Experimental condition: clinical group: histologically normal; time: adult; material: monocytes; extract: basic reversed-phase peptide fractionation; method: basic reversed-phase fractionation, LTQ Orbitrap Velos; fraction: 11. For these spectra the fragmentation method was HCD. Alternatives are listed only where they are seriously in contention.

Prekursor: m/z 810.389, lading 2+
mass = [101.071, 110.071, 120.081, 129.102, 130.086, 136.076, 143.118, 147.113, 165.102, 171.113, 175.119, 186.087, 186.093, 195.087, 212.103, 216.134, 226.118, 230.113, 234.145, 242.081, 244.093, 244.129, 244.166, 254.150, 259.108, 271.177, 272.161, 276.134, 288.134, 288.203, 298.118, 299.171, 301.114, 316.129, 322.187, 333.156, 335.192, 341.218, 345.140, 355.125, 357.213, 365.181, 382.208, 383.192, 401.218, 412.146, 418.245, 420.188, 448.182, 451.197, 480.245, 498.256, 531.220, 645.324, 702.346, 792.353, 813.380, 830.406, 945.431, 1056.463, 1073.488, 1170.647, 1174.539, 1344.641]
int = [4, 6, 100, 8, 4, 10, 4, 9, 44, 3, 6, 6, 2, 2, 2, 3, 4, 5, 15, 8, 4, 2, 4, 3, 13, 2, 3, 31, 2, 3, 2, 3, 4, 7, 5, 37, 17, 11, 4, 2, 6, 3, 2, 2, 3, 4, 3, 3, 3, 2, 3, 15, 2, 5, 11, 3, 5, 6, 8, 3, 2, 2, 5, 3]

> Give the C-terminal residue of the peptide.
Lysine, i.e. K.

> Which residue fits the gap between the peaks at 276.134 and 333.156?
Difference 57.022, in line with glycine (G) (residue mass 57.021).

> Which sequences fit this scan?
1. FQGLTQDQGFYTSK (0.99)

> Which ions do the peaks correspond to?
101.071 -> imm(Q) | 120.081 -> imm(F) | 129.102 -> y1-H2O | 130.086 -> y1-NH3 | 136.076 -> imm(Y) | 143.118 -> internal GL-CO | 147.113 -> y1 | 171.113 -> internal GL | 186.087 -> internal QG | 212.103 -> internal TQ-H2O | 216.134 -> y2-H2O | 230.113 -> internal TQ | 234.145 -> y2 | 244.093 -> internal QD | 254.150 -> internal GLT-H2O | 259.108 -> b2-NH3 | 272.161 -> internal GLT | 276.134 -> b2 | 299.171 -> internal QGL | 301.114 -> internal DQG | 316.129 -> b3-NH3 | 333.156 -> b3 | 335.192 -> y3 | 345.140 -> internal TQD | 448.182 -> internal DQGF | 480.245 -> y4-H2O | 498.256 -> y4 | 645.324 -> y5 | 702.346 -> y6 | 813.380 -> y7-NH3 | 830.406 -> y7 | 945.431 -> y8 | 1056.463 -> y9-NH3 | 1073.488 -> y9 | 1174.539 -> y10 | 1344.641 -> y12